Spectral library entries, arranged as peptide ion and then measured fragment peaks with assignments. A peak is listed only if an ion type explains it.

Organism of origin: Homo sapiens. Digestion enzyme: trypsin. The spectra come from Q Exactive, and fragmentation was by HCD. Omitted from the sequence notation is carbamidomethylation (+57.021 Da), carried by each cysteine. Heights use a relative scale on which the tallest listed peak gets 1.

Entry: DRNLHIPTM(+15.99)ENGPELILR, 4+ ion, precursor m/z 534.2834
102.0553;0.10 E immonium / 110.0715;0.19 H immonium / 175.1189;0.33 y1 / 199.1076;0.13 internal-PT / 227.1028;0.12 internal-PE /
271.1765;0.11 y2-NH3 / 288.2028;0.36 y2 / 318.6640;0.40 b5^2+ / 370.7364;0.25 y6^2+ / 375.2058;0.18 b6^2+ /
401.2869;0.64 y3 / 465.2506;0.21 b8-H2O^2+ / 474.2558;0.10 b8^2+ / 499.2612;0.16 b4 / 514.3710;0.76 y4 /
547.7740;0.11 b9^2+ / 625.4022;0.40 y5-H2O / 636.3201;0.62 b5 / 643.4127;0.47 y5 / 646.2463;0.11 internal-PTM(+15.99)ENG /
689.3152;0.12 b12-NH3^2+ / 721.4093;0.30 a6 / 740.4650;0.35 y6 / 749.4037;1.00 b6 / 797.4859;0.18 y7
Estimated probability: 0.99

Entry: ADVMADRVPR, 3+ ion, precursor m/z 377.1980
104.0531;0.09 M immonium / 112.0870;0.04 R-NH3 immonium / 159.0761;0.18 a2 / 175.1188;0.15 y1 / 187.0711;0.17 b2 /
187.1075;0.14 internal-DV-CO / 215.1025;0.05 internal-DV / 255.1447;0.06 y2-NH3 / 264.1738;0.41 y4^2+ / 272.1713;0.09 y2 /
357.2057;0.24 y6^2+ / 371.2397;0.06 y3 / 414.2125;0.05 y7-NH3^2+ / 422.7255;0.71 y7^2+ / 472.2594;1.00 y8^2+ /
510.3132;0.05 y4-NH3 / 520.7682;0.06 y9-H2O^2+ / 529.7729;0.64 y9^2+ / 625.3400;0.12 y5-NH3 / 696.3769;0.26 y6-NH3 /
827.4169;0.16 y7-NH3
Estimated probability: 0.99

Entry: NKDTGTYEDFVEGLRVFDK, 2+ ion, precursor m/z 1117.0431
129.1021;0.51 y1-H2O / 226.1182;0.45 b2-NH3 / 243.1448;0.37 b2 / 340.1609;0.15 b3-H2O / 341.1447;0.11 b3-NH3 /
358.1713;0.52 b3 / 459.2189;0.23 b4 / 508.2759;0.11 y4 / 617.2877;0.14 b6 / 664.3762;0.19 y5 /
780.3506;0.12 b7 / 834.4811;0.48 y7 / 909.3929;0.13 b8 / 938.4579;0.26 y16^2+ / 963.5244;0.34 y8 /
986.9697;0.14 y17-H2O^2+ / 995.9713;0.26 y17^2+ / 1024.4188;0.29 b9 / 1035.4794;0.19 b18-NH3^2+ / 1043.9868;0.50 b18^2+ /
1060.0192;0.15 y18^2+ / 1062.5922;0.19 y9 / 1108.0348;0.46 parent-H2O^2+ / 1108.5320;1.00 parent-NH3^2+ / 1209.6610;0.51 y10 /
1324.6876;0.28 y11 / 1453.7296;0.26 y12 / 1616.7935;0.25 y13 / 1717.8420;0.12 y14 / 1774.8630;0.22 y15 /
1875.9119;0.21 y16 / 1990.9396;0.17 y17
Estimated probability: 0.99

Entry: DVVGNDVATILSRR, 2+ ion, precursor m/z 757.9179
175.1189;0.27 y1 / 187.1075;0.27 a2 / 215.1026;0.35 b2 / 314.1703;0.07 b3 / 386.1668;0.11 internal-VGND /
458.2895;0.88 y8^2+ / 514.3086;0.08 y4-NH3 / 601.3336;0.20 y11^2+ / 650.8682;0.29 y12^2+ / 700.4026;1.00 y13^2+ /
728.4391;0.11 y6-NH3 / 748.9107;0.21 parent-H2O^2+ / 749.4066;0.42 parent-NH3^2+ / 799.4766;0.24 y7-NH3 / 816.5033;0.10 y7 /
898.5443;0.08 y8-NH3 / 915.5742;0.07 y8 / 1013.5717;0.07 y9-NH3 / 1201.6654;0.13 y11 / 1340.7120;0.10 b13
Estimated probability: 0.99